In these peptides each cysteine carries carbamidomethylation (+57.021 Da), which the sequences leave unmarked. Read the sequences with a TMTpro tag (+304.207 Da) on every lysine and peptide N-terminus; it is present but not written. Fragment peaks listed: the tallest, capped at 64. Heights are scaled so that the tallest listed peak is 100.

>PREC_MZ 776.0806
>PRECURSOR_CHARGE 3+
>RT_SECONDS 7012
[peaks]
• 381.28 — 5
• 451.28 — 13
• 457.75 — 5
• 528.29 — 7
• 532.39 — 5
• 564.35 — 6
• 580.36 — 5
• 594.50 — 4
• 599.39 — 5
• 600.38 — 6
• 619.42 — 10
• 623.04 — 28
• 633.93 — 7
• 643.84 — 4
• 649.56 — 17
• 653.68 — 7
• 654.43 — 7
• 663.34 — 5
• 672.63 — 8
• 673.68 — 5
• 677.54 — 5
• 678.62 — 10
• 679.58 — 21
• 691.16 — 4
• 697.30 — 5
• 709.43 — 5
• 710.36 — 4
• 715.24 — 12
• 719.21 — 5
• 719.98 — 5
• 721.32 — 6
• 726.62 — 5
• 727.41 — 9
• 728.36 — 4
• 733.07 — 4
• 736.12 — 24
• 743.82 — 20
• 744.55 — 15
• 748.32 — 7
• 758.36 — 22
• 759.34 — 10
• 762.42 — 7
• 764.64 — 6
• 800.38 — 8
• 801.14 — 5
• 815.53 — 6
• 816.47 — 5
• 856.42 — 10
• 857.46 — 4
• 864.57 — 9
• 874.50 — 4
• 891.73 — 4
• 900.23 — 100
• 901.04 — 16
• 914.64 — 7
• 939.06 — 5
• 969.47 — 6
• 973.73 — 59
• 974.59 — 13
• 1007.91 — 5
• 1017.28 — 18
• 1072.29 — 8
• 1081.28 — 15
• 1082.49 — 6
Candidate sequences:
1. NLSPVVSNELLEQAFSQF (prob. 90%)
Chemical formula: C99[13C]7H165N23[15N]2O33
Monoisotopic mass: 2325.2177 Da
Precursor error: +1.0 ppm
Explained intensity: 52%
Protein: Paraspeckle component 1 (PSPC1, Q8WXF1)
Position in protein: 162-179
Termini: one end was not made by the enzyme
Fragment ions:
381.28 → y3
528.29 → y4
532.39 → b2
599.39 → y5
619.42 → b3
623.04 → b9^2+
679.58 → b10^2+
727.41 → y6
728.36 → y6 M+1
736.12 → b11^2+
800.38 → b12^2+
815.53 → b5
856.42 → y7
857.46 → y7 M+1
864.57 → b13^2+
900.23 → b14^2+
914.64 → b6
969.47 → y8
973.73 → b15^2+
1017.28 → b16^2+
1081.28 → b17^2+

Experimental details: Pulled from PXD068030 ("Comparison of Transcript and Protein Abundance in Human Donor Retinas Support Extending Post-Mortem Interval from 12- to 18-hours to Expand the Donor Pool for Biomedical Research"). Sample source (organism): Homo sapiens. Experimental condition: material: retina (macular punch inferior to fovea); mixed in multiplex: post-mortem interval 12 h and 18 h, 7 donors; fraction: high pH fraction 29% acetonitrile. Proteins were digested with trypsin. The fragmentation method was CID, and the measurements were made on Orbitrap Eclipse. Fragments were measured at unit resolution, so match them within 0.5 m/z.